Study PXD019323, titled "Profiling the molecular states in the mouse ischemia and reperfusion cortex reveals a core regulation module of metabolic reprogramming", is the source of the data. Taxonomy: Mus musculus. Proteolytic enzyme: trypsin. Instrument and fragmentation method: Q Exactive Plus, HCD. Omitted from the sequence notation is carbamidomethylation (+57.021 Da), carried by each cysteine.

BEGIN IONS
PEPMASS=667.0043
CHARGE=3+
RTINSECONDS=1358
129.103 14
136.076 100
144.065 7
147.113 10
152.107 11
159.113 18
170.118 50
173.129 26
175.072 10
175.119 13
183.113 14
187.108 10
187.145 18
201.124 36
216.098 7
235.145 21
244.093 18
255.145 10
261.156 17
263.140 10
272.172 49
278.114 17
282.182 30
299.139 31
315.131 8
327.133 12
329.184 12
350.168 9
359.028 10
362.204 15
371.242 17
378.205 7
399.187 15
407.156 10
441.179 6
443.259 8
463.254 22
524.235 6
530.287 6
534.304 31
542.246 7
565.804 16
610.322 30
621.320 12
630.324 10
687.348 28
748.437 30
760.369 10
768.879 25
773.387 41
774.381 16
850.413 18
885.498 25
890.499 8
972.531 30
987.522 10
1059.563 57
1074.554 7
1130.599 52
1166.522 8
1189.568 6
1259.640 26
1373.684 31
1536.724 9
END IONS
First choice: ISVYYNEASSHK(+86.04)YVPR (0.90)
Modifications: hydroxyisobutyrylation on K12 | Precursor error: +3.2 ppm | Taxon: Mus musculus
Ions assigned: immonium Y at 136.076, internal SV-CO at 159.113, a2 at 173.129, internal SS at 175.072, y1 at 175.119, b2-H2O at 183.113, internal SV at 187.108, b2 at 201.124, internal NE-CO at 216.098, internal VY-CO at 235.145, internal NE at 244.093, y2-NH3 at 255.145, internal VY at 263.140, y2 at 272.172, internal YN at 278.114, b3-H2O at 282.182, internal YY-CO at 299.139, internal NEA at 315.131, internal YY at 327.133, y3 at 371.242, internal K(+86.04)Y at 378.205, internal YNE at 407.156, internal YYN at 441.179, b4 at 463.254, y8^2+ at 530.287, y4 at 534.304, y9^2+ at 565.804, y10-H2O^2+ at 621.320, y10^2+ at 630.324, y11^2+ at 687.348, y5 at 748.437, y12-NH3^2+ at 760.369, y12^2+ at 768.879, y13^2+ at 850.413, y6 at 885.498, y7 at 972.531, y8 at 1059.563, y9 at 1130.599, y10 at 1259.640, y11 at 1373.684